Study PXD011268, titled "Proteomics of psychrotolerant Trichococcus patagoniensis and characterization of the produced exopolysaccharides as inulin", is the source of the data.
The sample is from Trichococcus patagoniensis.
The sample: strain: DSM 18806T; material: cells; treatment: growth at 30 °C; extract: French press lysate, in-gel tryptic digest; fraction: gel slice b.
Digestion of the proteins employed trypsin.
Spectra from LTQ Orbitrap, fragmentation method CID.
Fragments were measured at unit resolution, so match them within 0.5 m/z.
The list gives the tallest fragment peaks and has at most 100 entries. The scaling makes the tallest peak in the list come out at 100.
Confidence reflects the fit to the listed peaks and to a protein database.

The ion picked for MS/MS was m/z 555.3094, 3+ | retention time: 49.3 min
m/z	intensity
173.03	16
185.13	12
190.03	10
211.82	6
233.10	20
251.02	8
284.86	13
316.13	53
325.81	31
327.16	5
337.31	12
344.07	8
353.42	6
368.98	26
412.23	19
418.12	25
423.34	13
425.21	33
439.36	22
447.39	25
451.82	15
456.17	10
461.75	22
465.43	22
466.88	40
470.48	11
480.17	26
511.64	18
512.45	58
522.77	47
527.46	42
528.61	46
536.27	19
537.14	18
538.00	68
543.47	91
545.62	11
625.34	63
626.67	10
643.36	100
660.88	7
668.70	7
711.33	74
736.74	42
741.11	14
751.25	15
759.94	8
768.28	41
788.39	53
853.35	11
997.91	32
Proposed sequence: AGNTALEEVAVALHIR (99%)
Chemical formula: C72H122N22O23
Theoretical neutral mass: 1662.9053 Da
Precursor mass error: +0.6 ppm
Explained intensity: 20%
Cleavages seen: 6 of 15
From protein: 2-isopropylmalate synthase (leuA, A0A2T5IAV5)
Position in protein: 238-253
Peak assignments: y3 +HIR = 425.21 | y11 2+ = 625.34 | y12 2+ +A = 660.88 | y13 2+ +T = 711.33 | y14 2+ +N = 768.28 | b4 = 344.07 | b11 2+ = 528.61 | b4-NH3 = 327.16